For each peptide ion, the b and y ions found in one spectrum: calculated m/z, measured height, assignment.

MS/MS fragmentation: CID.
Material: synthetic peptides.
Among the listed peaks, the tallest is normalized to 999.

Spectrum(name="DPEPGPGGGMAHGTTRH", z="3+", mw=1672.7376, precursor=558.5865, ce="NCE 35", Mz=[156.077, 156.593, 213.087, 286.151, 312.178, 342.130, 354.680, 390.199, 439.182, 455.719, 484.230, 496.204, 514.273, 541.251, 552.232, 571.295, 580.743, 589.778, 593.257, 618.289, 631.267, 650.278, 666.815, 681.791, 707.299, 708.354, 731.336, 759.841, 764.321, 779.391, 895.361, 910.431, 966.399, 967.453, 1024.474, 1081.496, 1103.458, 1178.548, 1261.527, 1362.574], RelativeIntensity=[1, 1, 40, 2, 1, 194, 9, 5, 10, 4, 11, 11, 16, 34, 3, 16, 5, 67, 1, 88, 2, 2, 999, 1, 1, 6, 41, 9, 1, 3, 1, 1, 3, 2, 1, 1, 1, 1, 1, 1], label=["y1", "y2²⁺", "b2", "y5²⁺", "y2", "b3", "y6²⁺", "y7²⁺", "b4", "y8²⁺", "y9²⁺", "b5", "y4", "y11²⁺", "b12²⁺", "y5", "b13²⁺", "y12²⁺", "b6", "y13²⁺", "b14²⁺", "b7", "y14²⁺", "b15²⁺", "b8", "y6", "y15²⁺", "b16²⁺", "b9", "y7", "b10", "y8", "b11", "y9", "y10", "y11", "b12", "y12", "b14", "b15"])

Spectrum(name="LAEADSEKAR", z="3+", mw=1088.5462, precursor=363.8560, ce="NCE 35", Mz=[123.582, 175.119, 185.128, 187.629, 246.156, 252.150, 295.666, 314.171, 353.180, 374.251, 385.208, 388.698, 453.220, 458.225, 488.738, 500.235, 503.294, 590.326, 705.353, 716.310, 776.390], RelativeIntensity=[1, 15, 183, 1, 4, 3, 58, 17, 20, 9, 3, 92, 999, 14, 497, 14, 4, 5, 2, 1, 1], label=["y2²⁺", "y1", "b2", "y3²⁺", "y2", "y4²⁺", "y5²⁺", "b3", "y6²⁺", "y3", "b4", "y7²⁺", "y8²⁺", "b9²⁺", "y9²⁺", "b5", "y4", "y5", "y6", "b7", "y7"])

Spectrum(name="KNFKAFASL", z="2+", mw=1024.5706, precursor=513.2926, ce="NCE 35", Mz=[219.134, 243.145, 290.171, 295.176, 368.711, 390.214, 392.224, 404.229, 437.239, 447.745, 449.245, 518.309, 589.346, 636.372, 736.414, 783.440, 807.451, 894.483, 897.483], RelativeIntensity=[350, 46, 104, 5, 21, 282, 11, 134, 78, 400, 54, 42, 127, 103, 129, 286, 333, 49, 999], label=["y2", "b2", "y3", "b5²⁺", "b6²⁺", "b3", "y7²⁺", "b7²⁺", "y4", "b8²⁺", "y8²⁺", "b4", "b5", "y6", "b6", "y7", "b7", "b8", "y8"])

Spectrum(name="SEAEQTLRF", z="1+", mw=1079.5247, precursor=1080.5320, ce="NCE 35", Mz=[322.187, 417.162, 435.271, 536.319, 545.220, 646.268, 664.378, 759.352, 793.420, 864.457, 915.453, 993.500], RelativeIntensity=[7, 21, 25, 37, 11, 85, 402, 34, 20, 999, 290, 13], label=["y2", "b4", "y3", "y4", "b5", "b6", "y5", "b7", "y6", "y7", "b8", "y8"])

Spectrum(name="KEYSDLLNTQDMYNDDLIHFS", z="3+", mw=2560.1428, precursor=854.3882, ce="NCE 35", Mz=[252.134, 253.118, 258.145, 312.137, 366.190, 368.679, 390.177, 421.208, 425.221, 482.243, 503.261, 508.240, 532.767, 562.256, 596.796, 616.345, 623.267, 627.777, 654.309, 685.290, 719.830, 731.372, 736.351, 749.319, 799.843, 801.361, 846.399, 849.435, 858.383, 913.407, 915.896, 960.442, 963.478, 969.949, 973.410, 1027.462, 1029.952, 1064.526, 1070.978, 1086.494, 1123.505, 1152.510, 1155.023, 1192.584, 1228.557, 1254.546, 1307.611, 1369.573, 1438.652, 1497.631, 1598.679, 1601.715, 1712.722, 1715.758], RelativeIntensity=[3, 18, 25, 14, 19, 4, 436, 65, 24, 39, 146, 85, 115, 172, 75, 207, 171, 132, 314, 127, 445, 387, 410, 463, 315, 999, 265, 2, 23, 246, 190, 896, 330, 40, 248, 51, 198, 188, 83, 641, 663, 89, 583, 137, 27, 165, 96, 239, 79, 46, 16, 14, 10, 6], label=["y4²⁺", "y2", "b2", "b5²⁺", "y6²⁺", "b6²⁺", "y3", "b3", "b7²⁺", "b8²⁺", "y4", "b4", "b9²⁺", "y9²⁺", "b10²⁺", "y5", "b5", "y10²⁺", "b11²⁺", "y11²⁺", "b12²⁺", "y6", "b6", "y12²⁺", "y13²⁺", "b13²⁺", "y7", "b7", "b14²⁺", "y15²⁺", "b15²⁺", "y8", "b8", "y16²⁺", "b16²⁺", "y17²⁺", "b17²⁺", "b9", "y18²⁺", "b18²⁺", "y9", "y19²⁺", "b19²⁺", "b10", "b20²⁺", "y10", "b11", "y11", "b12", "y12", "y13", "b13", "y14", "b14"])

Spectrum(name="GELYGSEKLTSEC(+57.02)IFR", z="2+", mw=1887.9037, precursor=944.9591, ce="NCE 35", Mz=[300.155, 322.187, 435.271, 463.219, 489.251, 513.258, 520.240, 539.774, 577.305, 583.290, 595.302, 607.272, 641.827, 685.343, 713.853, 724.345, 727.827, 736.315, 784.369, 795.385, 811.377, 851.927, 864.410, 912.424, 916.448, 977.494, 1025.508, 1078.542, 1153.603, 1165.573, 1282.646, 1294.616, 1369.678, 1426.699, 1454.647, 1567.731, 1589.763, 1702.847, 1714.799], RelativeIntensity=[21, 17, 34, 16, 2, 3, 9, 1, 23, 5, 155, 21, 6, 38, 130, 83, 5, 42, 5, 259, 275, 484, 35, 999, 61, 192, 582, 91, 387, 31, 159, 68, 113, 294, 12, 33, 71, 7, 36], label=["b3", "y2", "y3", "b4", "b9²⁺", "y8²⁺", "b5", "b10²⁺", "y9²⁺", "b11²⁺", "y4", "b6", "y10²⁺", "y11²⁺", "y12²⁺", "y5", "b13²⁺", "b7", "b14²⁺", "y13²⁺", "y6", "y14²⁺", "b8", "y7", "y15²⁺", "b9", "y8", "b10", "y9", "b11", "y10", "b12", "y11", "y12", "b13", "b14", "y13", "y14", "b15"])

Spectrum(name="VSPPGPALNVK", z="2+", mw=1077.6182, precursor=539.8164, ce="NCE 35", Mz=[187.108, 246.181, 284.160, 321.203, 349.713, 360.224, 381.213, 398.240, 438.235, 446.766, 473.308, 490.282, 535.287, 544.345, 606.325, 641.398, 698.420, 719.409, 795.472, 833.452, 892.525, 932.520, 979.557], RelativeIntensity=[4, 36, 2, 1, 1, 1, 2, 2, 4, 999, 2, 11, 1, 1, 1, 5, 6, 1, 44, 1, 23, 3, 1], label=["b2", "y2", "b3", "y6²⁺", "y7²⁺", "y3", "b4", "y8²⁺", "b5", "y9²⁺", "y4", "y10²⁺", "b6", "y5", "b7", "y6", "y7", "b8", "y8", "b9", "y9", "b10", "y10"])

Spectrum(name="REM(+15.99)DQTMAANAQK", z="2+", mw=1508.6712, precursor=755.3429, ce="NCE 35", Mz=[275.171, 286.151, 346.208, 367.187, 389.163, 417.711, 433.186, 454.684, 460.251, 481.740, 490.202, 525.721, 531.289, 548.213, 582.742, 602.326, 618.261, 676.272, 677.292, 733.366, 777.320, 834.414, 908.360, 962.472, 979.397, 1050.434, 1077.499, 1164.477, 1224.535, 1235.514, 1353.577, 1363.573], RelativeIntensity=[72, 26, 131, 3, 10, 3, 33, 14, 206, 96, 60, 110, 259, 999, 59, 257, 705, 126, 36, 222, 153, 85, 395, 950, 507, 557, 43, 312, 25, 489, 25, 348], label=["y2", "b2", "y3", "y7²⁺", "b6²⁺", "y8²⁺", "b3", "b7²⁺", "y4", "y9²⁺", "b8²⁺", "b9²⁺", "y5", "b4", "b10²⁺", "y6", "b11²⁺", "b5", "y12²⁺", "y7", "b6", "y8", "b7", "y9", "b8", "b9", "y10", "b10", "y11", "b11", "y12", "b12"])

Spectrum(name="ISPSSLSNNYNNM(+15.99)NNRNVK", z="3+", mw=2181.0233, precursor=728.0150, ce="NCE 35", Mz=[246.181, 298.176, 360.224, 385.208, 472.240, 503.248, 516.325, 585.324, 630.368, 641.802, 672.356, 698.823, 755.844, 786.399, 799.360, 855.902, 899.418, 900.442, 942.935, 968.932, 991.461, 1005.489, 1018.466, 1034.977, 1063.505, 1177.548, 1282.596, 1291.591, 1396.639], RelativeIntensity=[4, 3, 2, 17, 15, 10, 6, 35, 4, 28, 72, 22, 75, 7, 275, 109, 136, 61, 90, 4, 999, 1, 17, 84, 1, 2, 3, 1, 1], label=["y2", "b3", "y3", "b4", "b5", "y8²⁺", "y4", "b6", "y5", "y10²⁺", "b7", "y11²⁺", "y12²⁺", "b8", "y13²⁺", "y14²⁺", "y15²⁺", "b9", "y16²⁺", "b17²⁺", "y17²⁺", "y8", "b18²⁺", "y18²⁺", "b10", "b11", "y10", "b12", "y11"])

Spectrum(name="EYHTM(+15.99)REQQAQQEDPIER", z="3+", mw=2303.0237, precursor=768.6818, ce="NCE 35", Mz=[266.114, 293.113, 304.162, 315.166, 417.246, 417.682, 430.172, 443.717, 482.203, 507.746, 514.298, 531.220, 543.265, 546.232, 607.294, 610.262, 629.325, 645.780, 678.255, 709.810, 735.845, 758.368, 773.839, 813.895, 834.356, 838.360, 886.427, 887.413, 895.874, 937.937, 963.399, 1000.942, 1006.466, 1014.485, 1065.463, 1085.522, 1091.458, 1213.581, 1219.516, 1290.553, 1341.639, 1418.612, 1470.682, 1546.670], RelativeIntensity=[1, 2, 20, 3, 9, 9, 47, 13, 17, 30, 999, 17, 17, 52, 18, 87, 159, 158, 30, 180, 208, 211, 12, 89, 10, 86, 539, 736, 527, 292, 27, 20, 73, 139, 70, 136, 31, 35, 20, 31, 7, 15, 2, 1], label=["b4²⁺", "b2", "y2", "y5²⁺", "y3", "b6²⁺", "b3", "y7²⁺", "b7²⁺", "y8²⁺", "y4", "b4", "y9²⁺", "b8²⁺", "y10²⁺", "b9²⁺", "y5", "b10²⁺", "b5", "b11²⁺", "y12²⁺", "y6", "b12²⁺", "y13²⁺", "b6", "b13²⁺", "y7", "y14²⁺", "b14²⁺", "y15²⁺", "b7", "b16²⁺", "y16²⁺", "y8", "b17²⁺", "y9", "b8", "y10", "b9", "b10", "y11", "b11", "y12", "b12"])